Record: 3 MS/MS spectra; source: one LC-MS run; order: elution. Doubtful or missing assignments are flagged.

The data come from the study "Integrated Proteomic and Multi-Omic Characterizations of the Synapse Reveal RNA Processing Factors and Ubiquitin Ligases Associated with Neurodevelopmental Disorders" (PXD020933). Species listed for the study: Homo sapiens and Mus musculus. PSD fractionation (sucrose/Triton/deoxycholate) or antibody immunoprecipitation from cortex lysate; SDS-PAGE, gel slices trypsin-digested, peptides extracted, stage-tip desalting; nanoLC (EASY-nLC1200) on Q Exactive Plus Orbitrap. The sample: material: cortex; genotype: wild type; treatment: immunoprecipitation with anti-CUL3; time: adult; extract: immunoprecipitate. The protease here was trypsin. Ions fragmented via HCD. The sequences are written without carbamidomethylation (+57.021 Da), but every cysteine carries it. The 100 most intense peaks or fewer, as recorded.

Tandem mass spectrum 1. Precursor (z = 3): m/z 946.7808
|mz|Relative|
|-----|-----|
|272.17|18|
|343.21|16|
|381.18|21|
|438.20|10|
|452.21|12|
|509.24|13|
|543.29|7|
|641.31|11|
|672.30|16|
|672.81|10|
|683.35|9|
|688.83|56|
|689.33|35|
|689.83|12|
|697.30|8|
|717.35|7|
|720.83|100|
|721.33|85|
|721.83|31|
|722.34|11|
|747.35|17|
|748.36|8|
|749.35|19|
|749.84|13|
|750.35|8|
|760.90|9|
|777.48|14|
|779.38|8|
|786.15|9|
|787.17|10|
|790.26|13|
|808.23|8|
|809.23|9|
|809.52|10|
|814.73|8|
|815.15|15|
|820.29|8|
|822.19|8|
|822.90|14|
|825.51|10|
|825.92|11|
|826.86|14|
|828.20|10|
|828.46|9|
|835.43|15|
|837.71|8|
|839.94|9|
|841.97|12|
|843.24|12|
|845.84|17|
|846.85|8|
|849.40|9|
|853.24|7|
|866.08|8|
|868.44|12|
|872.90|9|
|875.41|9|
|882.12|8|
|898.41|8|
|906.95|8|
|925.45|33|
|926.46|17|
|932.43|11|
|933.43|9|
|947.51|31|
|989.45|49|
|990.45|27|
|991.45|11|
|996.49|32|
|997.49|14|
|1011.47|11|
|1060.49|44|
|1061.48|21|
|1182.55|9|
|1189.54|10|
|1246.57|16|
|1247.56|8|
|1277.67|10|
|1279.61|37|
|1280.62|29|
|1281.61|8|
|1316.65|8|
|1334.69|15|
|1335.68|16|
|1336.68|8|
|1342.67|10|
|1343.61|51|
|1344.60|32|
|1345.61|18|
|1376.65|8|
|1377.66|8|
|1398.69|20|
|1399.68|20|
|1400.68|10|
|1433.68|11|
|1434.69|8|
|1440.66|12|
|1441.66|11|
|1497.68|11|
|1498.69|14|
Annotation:
  272.17 y2+
  343.21 y3+
  381.18 internal PPGE
  438.20 y9++
  452.21 internal PPGEA
  509.24 internal PPGEAG
  543.29 y5+
  672.30 y15++
  672.81 y15++ isotope
  683.35 y7-CH4SO+
  688.83 y16-CH4SO++
  689.33 y16-CH4SO++ isotope
  689.83 y16-CH4SO++ 2nd isotope
  717.35 y17-CH4SO++
  720.83 y16++
  721.33 y16++ isotope
  721.83 y16++ 2nd isotope
  722.34 y16++ 3rd isotope
  747.35 y7+
  748.36 y7+ isotope
  749.35 y17++
  749.84 y17++ isotope
  750.35 y17++ 2nd isotope
  826.86 y19-NH3++
  875.41 y9+
  925.45 b18++
  932.43 y10+
  989.45 y11+
  990.45 y11+ isotope
  991.45 y11+ 2nd isotope
  996.49 y12-CH4SO+
  997.49 y12-CH4SO+ isotope
  1060.49 y12+
  1182.55 y14-CH4SO+
  1189.54 y13+
  1246.57 y14+
  1247.56 y14+ isotope
  1279.61 y15-CH4SO+
  1280.62 y15-CH4SO+ isotope
  1281.61 y15-CH4SO+ 2nd isotope
  1343.61 y15+
  1344.60 y15+ isotope
  1345.61 y15+ 2nd isotope
  1398.69 b13+
  1399.68 b13+ isotope
  1400.68 b13+ 2nd isotope
  1433.68 y17-CH4SO+
  1434.69 y17-CH4SO+ isotope
  1440.66 y16+
  1441.66 y16+ isotope
  1497.68 y17+
  1498.69 y17+ isotope
Match: IKSMFLQM[Dioxidation]GTTAGPPGEAGGGAGM[Oxidation]AEAPR [0.50] or IKSM[Dioxidation]FLQMGTTAGPPGEAGGGAGM[Oxidation]AEAPR [0.30]
Too few site-determining ions to place the modification firmly.
From protein: Neurabin-2 (Ppp1r9b, Q6R891); Neutral mass: 2837.321 Da

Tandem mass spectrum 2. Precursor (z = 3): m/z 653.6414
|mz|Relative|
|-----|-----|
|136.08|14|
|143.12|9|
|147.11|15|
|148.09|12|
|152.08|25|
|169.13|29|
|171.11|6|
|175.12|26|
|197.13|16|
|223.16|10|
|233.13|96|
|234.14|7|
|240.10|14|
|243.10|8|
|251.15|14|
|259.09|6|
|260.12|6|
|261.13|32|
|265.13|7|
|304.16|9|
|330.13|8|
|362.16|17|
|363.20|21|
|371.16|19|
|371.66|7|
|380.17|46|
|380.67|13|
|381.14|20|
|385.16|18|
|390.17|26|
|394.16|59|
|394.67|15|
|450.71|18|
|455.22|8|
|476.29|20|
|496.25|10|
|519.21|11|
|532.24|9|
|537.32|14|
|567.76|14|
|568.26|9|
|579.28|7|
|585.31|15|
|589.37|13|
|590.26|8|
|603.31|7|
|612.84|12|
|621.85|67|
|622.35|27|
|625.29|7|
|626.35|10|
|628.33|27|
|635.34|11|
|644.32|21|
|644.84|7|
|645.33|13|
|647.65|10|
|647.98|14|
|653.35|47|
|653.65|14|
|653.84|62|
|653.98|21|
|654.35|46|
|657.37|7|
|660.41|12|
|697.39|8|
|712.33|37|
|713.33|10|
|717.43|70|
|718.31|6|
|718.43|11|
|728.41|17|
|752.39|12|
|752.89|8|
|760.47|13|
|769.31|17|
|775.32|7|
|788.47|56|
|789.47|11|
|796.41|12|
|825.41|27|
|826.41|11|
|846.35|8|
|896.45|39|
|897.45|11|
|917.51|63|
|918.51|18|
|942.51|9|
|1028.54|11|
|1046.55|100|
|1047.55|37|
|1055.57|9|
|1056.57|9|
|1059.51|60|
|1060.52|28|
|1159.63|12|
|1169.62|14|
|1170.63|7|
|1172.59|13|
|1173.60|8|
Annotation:
  136.08 imm Y
  152.08 a1+
  175.12 y1+
  385.16 b6-H2O++
  394.16 b6++
  394.67 b6++ isotope
  450.71 b7++
  496.25 y4+
  532.24 b8++
  567.76 b9++
  568.26 b9++ isotope
  625.29 y5+
  712.33 y6+
  713.33 y6+ isotope
  752.39 y13++
  752.89 y13++ isotope
  769.31 b6-H2O+
  825.41 y7+
  826.41 y7+ isotope
  896.45 y8+
  897.45 y8+ isotope
  1059.51 y9+
  1060.52 y9+ isotope
  1172.59 y10+
  1173.60 y10+ isotope
Match: [Acetyl]-HEM[Oxidation]PPHIYAISESAYR [0.65]
Neutral mass: 1957.902 Da

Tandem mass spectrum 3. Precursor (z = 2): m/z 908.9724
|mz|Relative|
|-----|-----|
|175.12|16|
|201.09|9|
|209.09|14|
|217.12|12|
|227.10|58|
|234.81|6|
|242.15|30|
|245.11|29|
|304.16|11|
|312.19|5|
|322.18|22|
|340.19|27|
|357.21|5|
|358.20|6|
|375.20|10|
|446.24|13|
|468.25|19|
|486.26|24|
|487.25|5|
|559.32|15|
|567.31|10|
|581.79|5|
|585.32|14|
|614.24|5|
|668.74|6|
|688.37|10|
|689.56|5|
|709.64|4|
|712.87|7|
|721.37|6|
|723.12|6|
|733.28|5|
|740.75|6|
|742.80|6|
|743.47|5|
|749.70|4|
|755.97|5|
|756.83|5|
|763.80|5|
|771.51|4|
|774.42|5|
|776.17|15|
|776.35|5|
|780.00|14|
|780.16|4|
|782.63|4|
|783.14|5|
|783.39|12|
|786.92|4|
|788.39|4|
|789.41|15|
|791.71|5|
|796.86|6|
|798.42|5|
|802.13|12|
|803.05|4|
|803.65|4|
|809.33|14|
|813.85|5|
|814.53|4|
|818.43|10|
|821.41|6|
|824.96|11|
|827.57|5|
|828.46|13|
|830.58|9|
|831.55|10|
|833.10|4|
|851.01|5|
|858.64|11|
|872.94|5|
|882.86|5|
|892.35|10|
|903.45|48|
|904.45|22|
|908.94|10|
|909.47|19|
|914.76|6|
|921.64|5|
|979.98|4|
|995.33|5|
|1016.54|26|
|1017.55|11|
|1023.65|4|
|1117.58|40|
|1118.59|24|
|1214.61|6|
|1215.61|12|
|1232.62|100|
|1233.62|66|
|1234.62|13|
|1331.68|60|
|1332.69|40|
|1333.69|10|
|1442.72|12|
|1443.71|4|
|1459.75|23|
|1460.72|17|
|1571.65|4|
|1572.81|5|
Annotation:
  175.12 y1+
  201.09 internal AE
  217.12 a2+
  227.10 b2-H2O+
  242.15 internal LQ
  245.11 b2+
  304.16 y2+
  340.19 b3-H2O+
  358.20 b3+
  375.20 y3+
  446.24 y4+
  468.25 b4-H2O+
  486.26 b4+
  559.32 y5+
  567.31 b5-H2O+
  585.32 b5+
  688.37 y6+
  721.37 y13-H2O++
  783.39 b7-H2O+
  786.92 y14++
  789.41 y7+
  903.45 y8+
  1016.54 y9+
  1017.55 y9+ isotope
  1117.58 y10+
  1118.59 y10+ isotope
  1214.61 y11-H2O+
  1232.62 y11+
  1233.62 y11+ isotope
  1234.62 y11+ 2nd isotope
  1331.68 y12+
  1332.69 y12+ isotope
  1333.69 y12+ 2nd isotope
  1459.75 y13+
  1572.81 y14+
Match: [Acetyl]-TTLQVDTLNTELAAER [0.65]
Neutral mass: 1815.930 Da